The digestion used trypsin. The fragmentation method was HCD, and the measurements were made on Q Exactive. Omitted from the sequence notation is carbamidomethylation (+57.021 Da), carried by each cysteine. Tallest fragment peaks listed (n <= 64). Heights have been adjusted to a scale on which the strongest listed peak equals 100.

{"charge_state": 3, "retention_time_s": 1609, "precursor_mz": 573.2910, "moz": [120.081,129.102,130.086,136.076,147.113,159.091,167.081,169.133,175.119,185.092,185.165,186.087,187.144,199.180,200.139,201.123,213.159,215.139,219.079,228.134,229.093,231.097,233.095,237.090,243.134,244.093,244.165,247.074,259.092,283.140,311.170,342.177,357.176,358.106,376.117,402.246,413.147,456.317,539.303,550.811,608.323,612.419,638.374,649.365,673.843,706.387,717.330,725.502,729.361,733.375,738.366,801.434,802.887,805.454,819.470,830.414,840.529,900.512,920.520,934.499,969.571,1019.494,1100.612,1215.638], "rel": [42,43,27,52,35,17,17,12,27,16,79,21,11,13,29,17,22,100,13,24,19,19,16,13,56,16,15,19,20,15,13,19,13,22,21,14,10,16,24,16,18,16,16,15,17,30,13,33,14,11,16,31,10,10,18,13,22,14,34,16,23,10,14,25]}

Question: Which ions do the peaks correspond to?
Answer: 147.11 (y1), 456.32 (y4), 612.42 (y5), 725.50 (y6), 840.53 (y7), 969.57 (y8), 1100.61 (y9), 550.81 (y9^2), 1215.64 (y10), 608.32 (y10^2), 673.84 (y11^2), 738.37 (y12^2), 802.89 (y13^2), 243.13 (b2), 129.10 (y1-18), 130.09 (y1-17), 729.36 (y12-18^2), 215.14 (a2), 358.11 (internal EMD-18), 376.12 (internal EMD)

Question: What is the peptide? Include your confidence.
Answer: IEEMDMEDIRPLVK
Confidence in the match: 0.99
Competing matches: -

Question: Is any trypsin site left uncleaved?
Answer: None present.

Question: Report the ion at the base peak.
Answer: Peak at m/z 215.139, assigned a2: the first 2 residues (IE), charge 1+, minus CO.